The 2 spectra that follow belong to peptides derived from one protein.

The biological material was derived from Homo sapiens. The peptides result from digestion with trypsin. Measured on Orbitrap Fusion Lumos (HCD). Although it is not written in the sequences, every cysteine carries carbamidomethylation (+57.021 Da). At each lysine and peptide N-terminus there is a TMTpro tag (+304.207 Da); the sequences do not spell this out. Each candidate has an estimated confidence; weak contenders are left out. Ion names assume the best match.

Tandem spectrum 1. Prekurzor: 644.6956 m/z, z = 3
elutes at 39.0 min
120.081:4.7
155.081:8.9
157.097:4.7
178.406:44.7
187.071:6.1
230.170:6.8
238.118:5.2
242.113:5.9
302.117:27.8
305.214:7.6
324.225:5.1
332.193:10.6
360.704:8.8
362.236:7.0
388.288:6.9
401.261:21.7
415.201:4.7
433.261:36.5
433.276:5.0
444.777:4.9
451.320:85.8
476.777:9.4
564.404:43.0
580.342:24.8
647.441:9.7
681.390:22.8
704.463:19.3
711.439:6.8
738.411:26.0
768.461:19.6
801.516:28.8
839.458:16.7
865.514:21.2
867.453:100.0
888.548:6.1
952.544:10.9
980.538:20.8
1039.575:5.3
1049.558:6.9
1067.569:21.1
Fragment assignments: 451.320 [y1 +K], 564.404 [y2 +I], 711.439 [y3 +M(+15.99)], 768.461 [y4 +G], 865.514 [y5 +P], 433.261 [y5^2+], 952.544 [y6 +S], 476.777 [y6^2+], 362.236 [b1 +G], 433.276 [b2 +A], 580.342 [b3 +F], 681.390 [b4 +T], 738.411 [b5 +G], 867.453 [b6 +E], 980.538 [b7 +I], 1067.569 [b8 +S], 647.441 [y3-64], 704.463 [y4-64], 801.516 [y5-64], 401.261 [y5-64^2+], 888.548 [y6-64], 444.777 [y6-64^2+], 1049.558 [b8-18], 839.458 [a6], 1039.575 [a8], 155.081 [internal PG], 187.071 [internal GE], 242.113 [internal SPG], 302.117 [internal PGM(+15.99)], 415.201 [internal PGM(+15.99)I], 120.081 [imm F], 305.214 [tag ion]
First choice: GAFTGEISPGM(+15.99)IK (near certain)

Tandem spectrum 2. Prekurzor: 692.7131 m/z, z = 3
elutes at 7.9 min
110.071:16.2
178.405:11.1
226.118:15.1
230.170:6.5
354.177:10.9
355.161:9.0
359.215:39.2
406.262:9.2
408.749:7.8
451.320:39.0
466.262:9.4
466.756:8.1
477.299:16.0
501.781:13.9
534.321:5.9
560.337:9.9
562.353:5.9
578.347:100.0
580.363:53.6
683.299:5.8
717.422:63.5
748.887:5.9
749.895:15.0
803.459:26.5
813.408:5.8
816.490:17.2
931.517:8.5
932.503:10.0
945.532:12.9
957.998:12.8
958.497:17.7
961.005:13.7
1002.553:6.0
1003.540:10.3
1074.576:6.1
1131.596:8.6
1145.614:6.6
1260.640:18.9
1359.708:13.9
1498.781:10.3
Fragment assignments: 451.320 [y1 +K], 580.363 [y2 +E], 717.422 [y3 +H], 359.215 [y3^2+], 816.490 [y4 +V], 408.749 [y4^2+], 945.532 [y5 +E], 1074.576 [y6 +Q(+0.98)], 1145.614 [y7 +A], 1498.781 [y10 +PQQ], 749.895 [y10^2+], 406.262 [b1 +T], 477.299 [b2 +A], 578.347 [b3 +T], 803.459 [b5 +PQ], 931.517 [b6 +Q], 1002.553 [b7 +A], 1131.596 [b8 +Q(+0.98)], 1260.640 [b9 +E], 1359.708 [b10 +V], 748.887 [b11^2+ +H], 813.408 [b12^2+ +E], 562.353 [y2-18], 560.337 [b3-18], 226.118 [internal PQ], 354.177 [internal PQQ], 683.299 [internal PQQAQ(+0.98)E], 110.071 [imm H]
First choice: TATPQQAQ(+0.98)EVHEK (near certain)

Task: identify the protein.
Triosephosphate isomerase (TPI1, P60174).

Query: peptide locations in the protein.
GAFTGEISPGMIK (73-85), TATPQQAQEVHEK (176-188).

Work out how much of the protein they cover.
Out of 249 residues, 26; that is 10%.